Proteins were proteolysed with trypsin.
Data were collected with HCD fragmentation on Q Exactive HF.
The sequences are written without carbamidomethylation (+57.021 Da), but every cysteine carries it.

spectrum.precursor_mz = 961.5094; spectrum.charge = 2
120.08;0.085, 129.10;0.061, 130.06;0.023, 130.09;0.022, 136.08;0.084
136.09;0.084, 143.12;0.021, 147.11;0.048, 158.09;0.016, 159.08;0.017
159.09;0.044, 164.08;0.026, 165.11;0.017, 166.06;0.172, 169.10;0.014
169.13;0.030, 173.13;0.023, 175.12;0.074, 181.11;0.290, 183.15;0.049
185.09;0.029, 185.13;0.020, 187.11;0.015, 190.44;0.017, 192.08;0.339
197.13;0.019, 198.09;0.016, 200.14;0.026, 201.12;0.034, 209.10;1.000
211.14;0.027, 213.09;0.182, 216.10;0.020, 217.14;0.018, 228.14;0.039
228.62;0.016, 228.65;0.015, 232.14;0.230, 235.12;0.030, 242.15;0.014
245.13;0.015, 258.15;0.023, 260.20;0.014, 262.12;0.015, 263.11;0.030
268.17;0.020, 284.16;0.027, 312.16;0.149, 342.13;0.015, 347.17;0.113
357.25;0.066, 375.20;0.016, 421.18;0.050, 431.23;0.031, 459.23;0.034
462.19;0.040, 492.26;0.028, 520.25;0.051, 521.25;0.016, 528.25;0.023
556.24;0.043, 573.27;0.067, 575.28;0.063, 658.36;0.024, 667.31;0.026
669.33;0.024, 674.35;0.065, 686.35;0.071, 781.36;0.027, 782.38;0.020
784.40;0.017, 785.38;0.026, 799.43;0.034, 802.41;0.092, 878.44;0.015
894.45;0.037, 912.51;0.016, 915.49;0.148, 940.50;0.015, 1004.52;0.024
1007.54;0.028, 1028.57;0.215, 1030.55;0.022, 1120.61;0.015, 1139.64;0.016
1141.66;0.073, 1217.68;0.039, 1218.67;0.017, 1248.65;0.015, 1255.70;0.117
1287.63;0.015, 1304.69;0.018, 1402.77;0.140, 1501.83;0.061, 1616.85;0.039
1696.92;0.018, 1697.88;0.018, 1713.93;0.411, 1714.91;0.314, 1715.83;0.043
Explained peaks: 175.12 [y(1)+ +R]; 232.14 [y(2)+ +G]; 347.17 [y(3)+ +D]; 462.19 [y(4)+ +D]; 575.28 [y(5)+ +L]; 674.35 [y(6)+ +V]; 802.41 [y(7)+ +Q]; 915.49 [y(8)+ +L]; 1028.57 [y(9)+ +L]; 1141.66 [y(10)+ +I]; 1255.70 [y(11)+ +N]; 1402.77 [y(12)+ +F]; 1501.83 [y(13)+ +V]; 1616.85 [y(14)+ +D]; 1713.93 [y(15)+ +P]; 209.10 [b(2)+ +AH]; 421.18 [b(4)+ +PD]; 520.25 [b(5)+ +V]; 667.31 [b(6)+ +F]; 781.36 [b(7)+ +N]; 894.45 [b(8)+ +I]; 1007.54 [b(9)+ +L]; 1120.61 [b(10)+ +L]; 158.09 [y(1)-NH3+]; 784.40 [y(7)-H2O+]; 785.38 [y(7)-NH3+]; 1696.92 [y(15)-NH3+]; 181.11 [a(2)+]; 492.26 [a(5)+]; 185.09 [internal PD-CO]; 200.14 [internal NI-CO]; 213.09 [internal PD]; 228.14 [internal NI]; 235.12 [internal HP]; 242.15 [internal LQ]; 262.12 [internal FN]; 312.16 [internal PDV]; 375.20 [internal FNI]; 459.23 [internal PDVF]; 573.27 [internal PDVFN]; 686.35 [internal PDVFNI]; 120.08 [immonium F]
Sequence: AHPDVFNILLQVLDDGR - very strong, 99%
PTMs: none; Monoisotopic mass: 1921.0058 Da; Mass error: -0.8 ppm; Cleavages seen: 15 of 16; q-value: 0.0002; Neutral mass: 1921.004 Da; Order not shown by the fragments: A1-H2